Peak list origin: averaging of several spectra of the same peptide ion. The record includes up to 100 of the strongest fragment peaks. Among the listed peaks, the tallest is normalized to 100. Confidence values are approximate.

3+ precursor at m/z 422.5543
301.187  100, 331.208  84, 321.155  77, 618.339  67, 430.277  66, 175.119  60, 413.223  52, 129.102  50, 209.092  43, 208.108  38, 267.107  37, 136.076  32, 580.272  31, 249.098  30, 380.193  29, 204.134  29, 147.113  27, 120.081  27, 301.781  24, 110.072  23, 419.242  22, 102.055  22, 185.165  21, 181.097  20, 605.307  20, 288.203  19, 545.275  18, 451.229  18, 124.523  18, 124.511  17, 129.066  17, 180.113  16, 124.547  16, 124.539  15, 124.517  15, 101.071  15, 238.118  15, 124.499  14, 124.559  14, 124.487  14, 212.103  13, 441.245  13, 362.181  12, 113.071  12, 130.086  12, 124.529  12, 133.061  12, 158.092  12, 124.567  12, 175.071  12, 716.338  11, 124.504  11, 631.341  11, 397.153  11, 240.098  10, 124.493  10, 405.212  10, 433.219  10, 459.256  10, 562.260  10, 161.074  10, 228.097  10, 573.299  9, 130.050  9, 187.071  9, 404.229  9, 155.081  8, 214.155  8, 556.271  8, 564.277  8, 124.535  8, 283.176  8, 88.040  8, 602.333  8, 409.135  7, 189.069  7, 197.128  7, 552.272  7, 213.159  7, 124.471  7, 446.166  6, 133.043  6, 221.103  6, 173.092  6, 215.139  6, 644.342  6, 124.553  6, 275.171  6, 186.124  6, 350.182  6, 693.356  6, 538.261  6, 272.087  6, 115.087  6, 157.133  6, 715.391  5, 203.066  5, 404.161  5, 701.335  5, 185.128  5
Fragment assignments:
147.113,y1
204.134,y2
301.187,y3
459.256,y5
573.299,y6
267.107,b2
380.193,b3
451.229,b4
580.272,b5
693.356,b6
129.102,y1-H2O
130.086,y1-NH3
186.124,y2-H2O
283.176,y3-H2O
441.245,y5-H2O
556.271,y6-NH3
249.098,b2-H2O
362.181,b3-H2O
433.219,b4-H2O
562.260,b5-H2O
102.055,a1
552.272,a5
110.072,H immonium
Ranked matches:
1. EHIAELNGTPGK (secure, 99%)
Modifications: none | Molecular formula: C54H88N16O19 | Monoisotopic mass: 1264.6412 Da | Bonds covered: 9 of 11 | Protein match: Enolase (eno, P0A6P9) | Location: 132-143

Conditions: Species: Escherichia coli. These are HCD spectra.